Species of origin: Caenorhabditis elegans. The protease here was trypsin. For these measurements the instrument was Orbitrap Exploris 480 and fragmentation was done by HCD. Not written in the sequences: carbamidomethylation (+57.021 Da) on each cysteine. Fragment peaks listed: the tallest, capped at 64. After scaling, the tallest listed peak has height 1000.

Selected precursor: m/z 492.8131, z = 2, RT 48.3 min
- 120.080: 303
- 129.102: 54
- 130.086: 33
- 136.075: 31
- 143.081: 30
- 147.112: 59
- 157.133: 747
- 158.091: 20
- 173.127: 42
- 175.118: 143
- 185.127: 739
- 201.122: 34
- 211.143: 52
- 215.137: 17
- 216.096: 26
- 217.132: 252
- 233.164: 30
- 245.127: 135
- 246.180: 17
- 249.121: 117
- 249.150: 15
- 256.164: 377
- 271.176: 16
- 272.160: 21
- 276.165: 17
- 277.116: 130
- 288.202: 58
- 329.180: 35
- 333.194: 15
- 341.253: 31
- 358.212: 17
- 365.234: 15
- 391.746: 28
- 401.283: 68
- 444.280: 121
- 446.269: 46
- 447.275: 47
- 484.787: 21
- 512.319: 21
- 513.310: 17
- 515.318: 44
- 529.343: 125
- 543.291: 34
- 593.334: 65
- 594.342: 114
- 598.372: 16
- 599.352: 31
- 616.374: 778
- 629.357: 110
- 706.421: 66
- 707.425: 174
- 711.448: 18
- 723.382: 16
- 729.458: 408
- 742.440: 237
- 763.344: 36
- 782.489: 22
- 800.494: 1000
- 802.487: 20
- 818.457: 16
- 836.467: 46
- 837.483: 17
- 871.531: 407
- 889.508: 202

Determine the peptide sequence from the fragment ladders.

Precursor (2+) at m/z 492.8131: neutral mass 983.612 Da.

y ladder as read from the C-terminus, with water plus a proton (19.018) as the base:
y1 175.118: +156.100 = R
y2 288.202: +113.084 = L/I
y3 401.283: +113.081 = L/I
y4 529.343: +128.060 = Q
y5 616.374: +87.031 = S
y6 729.458: +113.084 = L/I
y7 800.494: +71.036 = A
y8 871.531: +71.037 = A
Step from the final y ion to the whole peptide (MH+): 113.09 = L/I

From the N-terminus, the b series, with one proton (1.007) as its origin:
b2 185.127: +184.120 = a gap that may be A + L/I (this step gives no order)
b3 256.164: +71.037 = A

Answer: the peptide is LAALSQLLR, with calculated mass 983.613 Da. The masses do not tell L from I, so that choice is not read from the ladders.

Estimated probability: 99%
Matched peaks: {"int. AA": 143.081, "a2": 157.133, "y1-NH3": 158.091, "int. LS-CO": 173.127, "y1": 175.118, "b2": 185.127, "int. LS": 201.122, "int. SQ": 216.096, "b3": 256.164, "y2-NH3": 271.176, "int. ALS": 272.160, "y2": 288.202, "int. LSQ": 329.180, "y6^2+": 365.234, "y7-H2O^2+": 391.746, "y3": 401.283, "y4-NH3": 512.319, "y4": 529.343, "y5-NH3": 599.352, "y5": 616.374, "y6-H2O": 711.448, "y6": 729.458, "y7-H2O": 782.489, "y7": 800.494, "y8": 871.531}